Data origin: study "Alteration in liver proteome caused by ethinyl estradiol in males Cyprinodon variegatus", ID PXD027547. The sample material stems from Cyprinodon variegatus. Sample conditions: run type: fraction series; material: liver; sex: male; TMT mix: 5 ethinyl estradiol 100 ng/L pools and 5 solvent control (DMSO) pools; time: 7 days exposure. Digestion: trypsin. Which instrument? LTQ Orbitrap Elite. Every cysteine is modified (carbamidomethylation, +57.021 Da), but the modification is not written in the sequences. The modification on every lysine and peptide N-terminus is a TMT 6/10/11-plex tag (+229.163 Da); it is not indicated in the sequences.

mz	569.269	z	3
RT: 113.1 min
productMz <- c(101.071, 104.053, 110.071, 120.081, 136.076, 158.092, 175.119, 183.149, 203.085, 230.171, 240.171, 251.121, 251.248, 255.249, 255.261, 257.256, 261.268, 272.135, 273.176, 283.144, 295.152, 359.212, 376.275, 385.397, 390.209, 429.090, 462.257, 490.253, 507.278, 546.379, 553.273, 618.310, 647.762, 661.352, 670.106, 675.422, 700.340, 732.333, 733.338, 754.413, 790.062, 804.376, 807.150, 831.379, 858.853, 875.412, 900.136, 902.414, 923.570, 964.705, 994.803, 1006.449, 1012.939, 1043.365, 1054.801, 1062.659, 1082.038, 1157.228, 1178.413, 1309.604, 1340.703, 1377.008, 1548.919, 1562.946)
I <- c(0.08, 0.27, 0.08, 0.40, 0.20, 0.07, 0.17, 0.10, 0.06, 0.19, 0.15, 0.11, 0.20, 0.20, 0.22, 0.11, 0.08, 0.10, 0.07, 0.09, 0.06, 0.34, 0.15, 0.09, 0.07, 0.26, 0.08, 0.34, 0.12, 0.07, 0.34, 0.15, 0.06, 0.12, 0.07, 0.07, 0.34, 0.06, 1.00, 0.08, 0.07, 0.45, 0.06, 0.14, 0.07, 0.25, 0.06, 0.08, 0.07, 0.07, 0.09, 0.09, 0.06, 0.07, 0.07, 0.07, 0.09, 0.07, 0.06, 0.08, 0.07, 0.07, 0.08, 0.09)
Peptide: EMQDAAMFYTNR
Chance of being right: 0.99
Not ruled out: none close
Mods: only the fixed ones
Share of listed intensity explained: 57%
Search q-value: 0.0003
Organism: Cyprinodon variegatus
Neutral mass: 1704.785 Da
Order not shown by the fragments: T10-N11
Fragment annotation:
* 733.338 = b4
* 804.376 = b5
* 120.081 = Imm-F
* 359.212 = b1
* 490.253 = b2
* 700.340 = y5
* 553.273 = y4
* 104.053 = Imm-M
* 875.412 = b6
* 136.076 = Imm-Y
* 230.171 = tag ion
* 175.119 = y1
* 618.310 = b3
* 831.379 = y6
* 272.135 = y2-NH3
* 1006.449 = b7
* 902.414 = y7
* 101.071 = Imm-Q
* 462.257 = a2
* 158.092 = y1-NH3
* 390.209 = y3
* 203.085 = internal AM